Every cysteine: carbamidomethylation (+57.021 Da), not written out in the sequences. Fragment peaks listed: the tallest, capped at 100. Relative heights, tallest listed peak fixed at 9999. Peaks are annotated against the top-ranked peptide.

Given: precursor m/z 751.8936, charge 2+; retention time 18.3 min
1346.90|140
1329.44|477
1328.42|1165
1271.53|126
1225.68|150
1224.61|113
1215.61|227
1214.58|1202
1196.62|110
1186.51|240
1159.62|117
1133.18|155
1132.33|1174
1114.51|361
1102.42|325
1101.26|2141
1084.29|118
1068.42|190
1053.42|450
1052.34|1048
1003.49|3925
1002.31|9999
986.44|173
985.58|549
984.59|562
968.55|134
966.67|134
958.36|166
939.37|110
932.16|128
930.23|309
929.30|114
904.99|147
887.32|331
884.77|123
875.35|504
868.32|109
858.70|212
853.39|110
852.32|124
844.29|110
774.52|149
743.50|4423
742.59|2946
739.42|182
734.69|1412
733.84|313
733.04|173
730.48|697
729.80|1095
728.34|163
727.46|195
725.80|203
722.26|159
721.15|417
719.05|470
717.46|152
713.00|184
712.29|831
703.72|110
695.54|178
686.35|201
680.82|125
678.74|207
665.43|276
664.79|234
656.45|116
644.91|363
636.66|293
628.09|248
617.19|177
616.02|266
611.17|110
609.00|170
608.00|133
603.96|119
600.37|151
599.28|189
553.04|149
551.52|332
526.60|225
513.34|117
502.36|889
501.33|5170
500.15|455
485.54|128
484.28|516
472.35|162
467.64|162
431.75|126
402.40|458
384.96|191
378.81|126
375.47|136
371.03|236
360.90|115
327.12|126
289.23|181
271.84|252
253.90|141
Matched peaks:
| m/z | ion |
|---|---|
| 371.03 | b3 |
| 484.28 | y4-NH3 |
| 500.15 | b4 |
| 501.33 | y4 |
| 502.36 | y4 isotope |
| 628.09 | b5 |
| 644.91 | y10++ |
| 742.59 | p-H2O++ |
| 875.35 | y7 |
| 887.32 | b7 |
| 1002.31 | b8 |
| 1101.26 | b9 |
| 1102.42 | b9 isotope |
| 1114.51 | y9-H2O |
| 1132.33 | y9 |
| 1133.18 | y9 isotope |
| 1186.51 | a10 |
| 1214.58 | b10 |
| 1215.61 | b10 isotope |
| 1328.42 | b11 |
| 1329.44 | b11 isotope |
Likeliest peptide: LTREQQMDVINR
Certainty: high
Elemental formula: C61H107N21O21S | Monoisotopic mass: 1501.7671 Da | Precursor error: +3.7 ppm | Matched intensity: 52% | Protein match: Formate acetyltransferase (C8U37_10827, A0A2T5IKY9) | Residues: 725-736 | Protein's organism: Trichococcus patagoniensis

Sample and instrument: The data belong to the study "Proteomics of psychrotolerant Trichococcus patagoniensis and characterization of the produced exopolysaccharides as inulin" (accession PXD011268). Source species: Trichococcus patagoniensis. Sample details: strain: DSM 18806T; material: cells; treatment: growth at 30 °C; extract: French press lysate, in-gel tryptic digest; fraction: gel slice a. Digestion: trypsin. Data were collected with CID fragmentation on LTQ Orbitrap. Fragment m/z values are accurate only to about 0.5.